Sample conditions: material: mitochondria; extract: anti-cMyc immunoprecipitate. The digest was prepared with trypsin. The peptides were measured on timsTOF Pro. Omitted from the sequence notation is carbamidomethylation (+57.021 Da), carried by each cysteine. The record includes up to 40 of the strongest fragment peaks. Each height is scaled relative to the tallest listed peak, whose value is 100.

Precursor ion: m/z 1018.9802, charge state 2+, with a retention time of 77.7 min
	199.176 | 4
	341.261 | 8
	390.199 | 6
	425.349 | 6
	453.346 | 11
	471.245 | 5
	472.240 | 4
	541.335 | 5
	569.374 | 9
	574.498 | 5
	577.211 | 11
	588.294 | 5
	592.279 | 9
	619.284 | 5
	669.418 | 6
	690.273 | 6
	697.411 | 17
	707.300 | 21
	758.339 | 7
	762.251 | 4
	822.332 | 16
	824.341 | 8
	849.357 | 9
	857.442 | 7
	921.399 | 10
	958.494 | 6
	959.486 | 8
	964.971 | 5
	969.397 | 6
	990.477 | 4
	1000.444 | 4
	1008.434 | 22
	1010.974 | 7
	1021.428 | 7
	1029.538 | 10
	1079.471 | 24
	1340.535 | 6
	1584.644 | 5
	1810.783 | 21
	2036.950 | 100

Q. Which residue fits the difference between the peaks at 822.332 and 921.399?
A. It works out to 99.067, which fits valine (V) (residue mass 99.068).

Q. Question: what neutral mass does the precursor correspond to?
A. 2035.946 Da, i.e. (m/z − 1.00728) × 2.

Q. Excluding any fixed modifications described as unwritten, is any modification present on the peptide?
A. Negative.

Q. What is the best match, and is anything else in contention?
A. IIILDECTASVDDAMDQK [very high]

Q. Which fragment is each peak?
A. 2036.950: precursor; 1079.471: y10; 1008.434: y9; 1810.783: y16; 707.300: y6; 697.411: b6; 822.332: y7; 453.346: b4; 1029.538: b9; 921.399: y8; 592.279: y5; 849.357: y15++; 857.442: b7; 669.418: a6; 690.273: y6-NH3; 1340.535: y12; 958.494: b8; 425.349: a4; 390.199: y3; 471.245: int. ILDE